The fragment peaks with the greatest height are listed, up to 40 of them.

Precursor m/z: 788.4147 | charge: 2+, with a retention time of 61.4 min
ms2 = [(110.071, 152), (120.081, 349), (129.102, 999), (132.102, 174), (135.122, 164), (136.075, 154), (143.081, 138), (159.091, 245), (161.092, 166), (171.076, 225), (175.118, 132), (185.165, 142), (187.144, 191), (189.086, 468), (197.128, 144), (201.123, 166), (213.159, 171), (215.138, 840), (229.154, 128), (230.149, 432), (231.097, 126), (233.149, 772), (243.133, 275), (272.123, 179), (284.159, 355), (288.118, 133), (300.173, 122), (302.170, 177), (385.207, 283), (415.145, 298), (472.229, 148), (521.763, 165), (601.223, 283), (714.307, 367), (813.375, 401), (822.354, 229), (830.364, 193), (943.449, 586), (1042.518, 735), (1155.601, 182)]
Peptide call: TKPDSDWIVITSTL
Chance of being right: 0.99
Elemental formula: C71H114N16O24 | Calculated mass: 1574.8192 Da | Precursor error: -2.8 ppm | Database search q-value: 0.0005 | Source protein: Titin (Ttn, A2ASS6) | Position in protein: 16633-16646 | Taxon: Mus musculus | Order not fixed by the main ion series: T1-K2, P3-W7, T11-S12
Identified fragments: 132.102: y1 | 233.149: y2 | 230.149: b2 | 830.364: b7 | 943.449: b8 | 472.229: b8(2+) | 1042.518: b9 | 521.763: b9(2+) | 1155.601: b10 | 215.138: y2-H2O | 302.170: y3-H2O | 161.092: internal-TS-CO | 171.076: internal-TS-H2O | 185.165: internal-IV-CO | 189.086: internal-TS | 213.159: internal-IV | 415.145: internal-PDSD | 601.223: internal-PDSDW | 714.307: internal-PDSDWI | 159.091: immonium W

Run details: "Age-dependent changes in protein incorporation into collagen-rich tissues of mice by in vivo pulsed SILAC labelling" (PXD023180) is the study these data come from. The sample originates from Mus musculus. Protease for the digest: trypsin. Fragment ions were generated by HCD.